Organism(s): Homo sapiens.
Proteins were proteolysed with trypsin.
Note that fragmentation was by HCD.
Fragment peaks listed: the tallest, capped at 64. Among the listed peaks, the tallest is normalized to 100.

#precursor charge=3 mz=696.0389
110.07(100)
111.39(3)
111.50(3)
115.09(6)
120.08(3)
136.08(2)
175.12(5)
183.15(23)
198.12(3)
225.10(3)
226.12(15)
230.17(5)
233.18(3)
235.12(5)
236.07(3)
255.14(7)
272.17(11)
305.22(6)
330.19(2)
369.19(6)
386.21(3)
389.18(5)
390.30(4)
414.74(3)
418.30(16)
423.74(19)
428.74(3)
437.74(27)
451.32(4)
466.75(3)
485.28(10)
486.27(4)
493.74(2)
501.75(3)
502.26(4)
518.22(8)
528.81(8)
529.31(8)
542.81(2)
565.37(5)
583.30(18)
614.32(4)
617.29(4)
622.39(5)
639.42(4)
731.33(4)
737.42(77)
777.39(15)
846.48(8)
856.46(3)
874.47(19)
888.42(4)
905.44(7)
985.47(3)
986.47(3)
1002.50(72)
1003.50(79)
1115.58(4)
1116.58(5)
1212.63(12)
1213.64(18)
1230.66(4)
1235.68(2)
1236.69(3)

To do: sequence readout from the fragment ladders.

The 3+ precursor at m/z 696.0389 corresponds to a neutral mass of 2085.095 Da.

The y ions, taken from the C-terminus, build up from water plus a proton (19.018):
y1 175.12: +156.10 = R
y2 272.17: +97.05 = P
y3 386.21: +114.04 = N
y4 485.28: +99.07 = V
y5 614.32: +129.04 = E
y6 777.39: +163.07 = Y
y7 905.44: +128.05 = Q
y8 1002.50: +97.06 = P
y9 1115.58: +113.08 = L/I
y10 1212.63: +97.05 = P
Subtract the last y ion from the whole peptide (MH+): 873.47 = a gap (residues unknown)

b ladder, read from the N-terminal end, beginning with a proton (1.007):
b1 418.30: +417.29 = L/I with the terminal +304.21
b2 565.37: +147.07 = F
b3 622.39: +57.02 = G
b4 737.42: +115.03 = D
b5 874.47: +137.05 = H

[TMTpro]-IFGDHPIPQYEVNPR is the matched peptide, and its calculated mass is 2085.097 Da. Caveat: nothing in these steps tells L from I.

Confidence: 0.99
Peak annotations: imm H at 110.07; imm F at 120.08; imm Y at 136.08; y1 at 175.12; internal-PQ-CO at 198.12; internal-PQ at 226.12; internal-HP at 235.12; y2-NH3 at 255.14; y2 at 272.17; tag ion at 305.22; y3-NH3 at 369.19; y3 at 386.21; internal-PQY at 389.18; a1 at 390.30; b1 at 418.30; b5-H2O++ at 428.74; b5++ at 437.74; y4 at 485.28; b6++ at 486.27; y8++ at 501.75; internal-PQYE at 518.22; b7++ at 542.81; b2 at 565.37; y5 at 614.32; internal-PQYEV at 617.29; b3 at 622.39; internal-PQYEVN at 731.33; b4 at 737.42; y6 at 777.39; a5 at 846.48; b5-H2O at 856.46; b5 at 874.47; y7-NH3 at 888.42; y7 at 905.44; y8-NH3 at 985.47; y8-NH3 isotope at 986.47; y8 at 1002.50; y8 isotope at 1003.50; y9 at 1115.58; y10 at 1212.63; y10 isotope at 1213.64